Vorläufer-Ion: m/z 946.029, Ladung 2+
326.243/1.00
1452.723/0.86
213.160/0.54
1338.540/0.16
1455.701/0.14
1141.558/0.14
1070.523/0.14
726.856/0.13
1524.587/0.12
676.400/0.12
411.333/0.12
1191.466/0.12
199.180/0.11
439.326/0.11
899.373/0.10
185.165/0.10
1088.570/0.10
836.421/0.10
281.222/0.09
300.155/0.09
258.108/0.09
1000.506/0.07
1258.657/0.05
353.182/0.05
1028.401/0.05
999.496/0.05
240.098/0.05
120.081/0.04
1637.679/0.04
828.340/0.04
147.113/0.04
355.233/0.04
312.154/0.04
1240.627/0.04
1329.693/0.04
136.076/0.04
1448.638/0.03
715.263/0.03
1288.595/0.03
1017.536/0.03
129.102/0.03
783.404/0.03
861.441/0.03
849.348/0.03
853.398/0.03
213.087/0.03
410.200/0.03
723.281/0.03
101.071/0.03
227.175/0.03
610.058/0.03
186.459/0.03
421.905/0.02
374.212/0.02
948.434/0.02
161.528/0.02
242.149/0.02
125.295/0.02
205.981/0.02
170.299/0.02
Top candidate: LVLIPDVAAYC(cam)PAYVVK
P(correct): 99%
PTMs: carbamidomethylation on C11
Formula: C90H143N19O23S
Theoretical neutral mass: 1890.0325 Da
Intensity explained: 66%
Bond coverage: 10 of 16
Protein: IgGFc-binding protein (FCGBP, Q9Y6R7)
Residues: 333-349
Precursor neutral mass: 1890.043 Da
Explained peaks:
- y1 +K, 147.113
- y6, 676.400
- y7 +C(cam), 836.421
- y8 +Y, 999.496
- y9 +A, 1070.523
- y10 +A, 1141.558
- y11 +V, 1240.627
- y13 +PD, 1452.723
- y13 2+, 726.856
- y14 2+ +I, 783.404
- b2 +LV, 213.160
- b3 +L, 326.243
- b4 +I, 439.326
- y1-H2O, 129.102
- a2, 185.165
- a4, 411.333
- int(LI-CO), 199.180
- int(PD), 213.087
- int(LI), 227.175
- int(VAA), 242.149
- int(PDV), 312.154
- imm. Y, 136.076

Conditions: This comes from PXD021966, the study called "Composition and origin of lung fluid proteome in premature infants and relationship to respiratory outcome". The sample analysed here came from Homo sapiens. Recorded for this sample: material: tracheal aspirate; clinical group: intubated premature infant with lung injury. Digestion protease: trypsin. The instrument in this experiment was Q Exactive; ions were fragmented by HCD.